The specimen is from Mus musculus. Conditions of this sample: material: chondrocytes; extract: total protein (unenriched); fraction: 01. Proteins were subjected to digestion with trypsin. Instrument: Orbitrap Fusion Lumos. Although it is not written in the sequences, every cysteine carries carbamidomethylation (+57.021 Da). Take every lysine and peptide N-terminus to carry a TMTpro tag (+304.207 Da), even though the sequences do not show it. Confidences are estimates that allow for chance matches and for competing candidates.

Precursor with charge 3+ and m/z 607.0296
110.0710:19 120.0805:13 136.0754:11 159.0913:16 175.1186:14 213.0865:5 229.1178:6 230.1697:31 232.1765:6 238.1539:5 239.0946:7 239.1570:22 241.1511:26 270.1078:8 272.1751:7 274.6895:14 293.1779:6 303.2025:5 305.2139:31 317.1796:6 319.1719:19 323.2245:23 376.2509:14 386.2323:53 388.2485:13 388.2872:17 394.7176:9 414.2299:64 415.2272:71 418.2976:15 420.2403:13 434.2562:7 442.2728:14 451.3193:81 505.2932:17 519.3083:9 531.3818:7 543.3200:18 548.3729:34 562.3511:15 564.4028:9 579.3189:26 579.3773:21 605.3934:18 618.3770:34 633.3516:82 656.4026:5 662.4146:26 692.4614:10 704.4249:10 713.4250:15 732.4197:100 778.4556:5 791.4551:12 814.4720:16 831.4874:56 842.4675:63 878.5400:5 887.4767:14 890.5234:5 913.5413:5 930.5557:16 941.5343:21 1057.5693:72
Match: HTLGEVWIQK (prob. 0.99)
PTMs: only the fixed ones
Error: +1.1 ppm
Matched intensity: 25%
Cleavages seen: 9 of 9
Protein match: 60S ribosomal export protein NMD3 (Nmd3, Q99L48)
Taxon: Mus musculus
Order taken from the database: none
Fragment annotation:
110.0710 imm(H)
159.0913 imm(W)
305.2139 whole tag
442.2728 b1
451.3193 y1
543.3200 b2
562.3511 y2-NH3
579.3773 y2
656.4026 b3
692.4614 y3
713.4250 b4
814.4720 a5
842.4675 b5
878.5400 y4
913.5413 a6
941.5343 b6